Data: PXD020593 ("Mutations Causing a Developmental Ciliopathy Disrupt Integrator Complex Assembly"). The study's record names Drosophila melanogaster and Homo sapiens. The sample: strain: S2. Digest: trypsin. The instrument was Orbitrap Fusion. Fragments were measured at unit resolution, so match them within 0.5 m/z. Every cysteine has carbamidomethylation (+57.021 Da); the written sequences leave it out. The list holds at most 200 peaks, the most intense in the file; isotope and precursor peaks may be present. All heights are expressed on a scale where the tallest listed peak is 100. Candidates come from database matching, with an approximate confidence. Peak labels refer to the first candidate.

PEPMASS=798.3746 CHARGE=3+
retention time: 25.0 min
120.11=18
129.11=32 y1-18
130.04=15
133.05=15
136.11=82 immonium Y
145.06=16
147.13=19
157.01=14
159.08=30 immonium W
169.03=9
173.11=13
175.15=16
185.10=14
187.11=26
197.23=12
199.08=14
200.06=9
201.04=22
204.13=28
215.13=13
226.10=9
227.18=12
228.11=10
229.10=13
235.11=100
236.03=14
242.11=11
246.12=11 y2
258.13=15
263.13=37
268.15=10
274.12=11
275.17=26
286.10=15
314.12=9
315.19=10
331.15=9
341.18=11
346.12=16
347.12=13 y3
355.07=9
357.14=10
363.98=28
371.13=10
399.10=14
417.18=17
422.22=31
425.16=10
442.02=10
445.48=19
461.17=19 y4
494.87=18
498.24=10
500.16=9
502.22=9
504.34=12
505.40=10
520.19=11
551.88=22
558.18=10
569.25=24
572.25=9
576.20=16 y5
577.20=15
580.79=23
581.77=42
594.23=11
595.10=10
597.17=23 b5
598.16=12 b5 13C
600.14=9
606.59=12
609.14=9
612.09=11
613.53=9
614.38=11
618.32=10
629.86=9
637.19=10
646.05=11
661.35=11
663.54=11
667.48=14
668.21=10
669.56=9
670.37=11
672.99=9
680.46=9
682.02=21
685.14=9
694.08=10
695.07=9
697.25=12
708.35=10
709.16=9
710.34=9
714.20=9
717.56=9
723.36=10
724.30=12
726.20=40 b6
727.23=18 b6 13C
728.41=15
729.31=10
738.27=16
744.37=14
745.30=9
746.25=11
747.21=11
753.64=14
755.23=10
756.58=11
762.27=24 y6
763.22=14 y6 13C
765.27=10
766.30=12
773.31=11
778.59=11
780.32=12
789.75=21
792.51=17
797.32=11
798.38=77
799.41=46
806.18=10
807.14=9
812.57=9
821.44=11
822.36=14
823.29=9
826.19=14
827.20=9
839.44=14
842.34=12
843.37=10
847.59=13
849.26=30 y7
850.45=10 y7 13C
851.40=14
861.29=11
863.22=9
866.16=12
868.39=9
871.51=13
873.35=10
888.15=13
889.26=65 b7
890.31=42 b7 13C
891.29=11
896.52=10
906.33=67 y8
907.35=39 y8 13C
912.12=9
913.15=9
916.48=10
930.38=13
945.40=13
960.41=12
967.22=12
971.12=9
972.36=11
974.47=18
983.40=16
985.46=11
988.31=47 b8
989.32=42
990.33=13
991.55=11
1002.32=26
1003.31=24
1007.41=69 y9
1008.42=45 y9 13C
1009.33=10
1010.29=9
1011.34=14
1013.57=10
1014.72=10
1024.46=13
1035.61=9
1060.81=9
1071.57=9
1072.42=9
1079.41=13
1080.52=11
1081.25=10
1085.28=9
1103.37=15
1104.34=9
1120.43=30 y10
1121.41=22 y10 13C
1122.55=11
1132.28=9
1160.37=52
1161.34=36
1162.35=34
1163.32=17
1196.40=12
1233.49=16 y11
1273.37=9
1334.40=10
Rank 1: CVEHAEYVNGILTGSWDNTVK at M+1 - strong
Modifications: only the fixed ones | Intensity explained: 24% | Backbone bonds with an ion: 14 of 20 | Residues whose order the peaks leave open: C1-A5, N9-G10, V20-K21